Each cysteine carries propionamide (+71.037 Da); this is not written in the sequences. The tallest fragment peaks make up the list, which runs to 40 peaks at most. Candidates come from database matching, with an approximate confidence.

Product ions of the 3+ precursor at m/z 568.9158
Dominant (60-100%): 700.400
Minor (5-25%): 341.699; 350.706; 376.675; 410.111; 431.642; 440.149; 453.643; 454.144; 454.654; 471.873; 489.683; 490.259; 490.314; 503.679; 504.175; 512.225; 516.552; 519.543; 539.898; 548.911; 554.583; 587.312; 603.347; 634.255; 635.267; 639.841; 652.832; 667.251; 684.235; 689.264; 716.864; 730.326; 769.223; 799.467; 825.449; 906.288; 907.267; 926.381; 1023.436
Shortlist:
- NMQNVEHVPLSLDR with an iron(III) ion in place of three protons (+52.911 Da); the site is not settled, probability 40%
Peak identities: 341.699 y6-H2O^2 | 350.706 y6^2 | 453.643 b7^2 | 490.259 y4 | 603.347 y5 | 700.400 y6 | 730.326 y12^2 | 769.223 b6 | 799.467 y7 | 906.288 b7

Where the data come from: Species sampled: Homo sapiens. Recorded for this sample: material: cerebral cortex; clinical group: Alzheimer disease; extract: sarkosyl-insoluble fraction. The protein sample was treated with trypsin for digestion. Mass spectrometer: timsTOF Pro.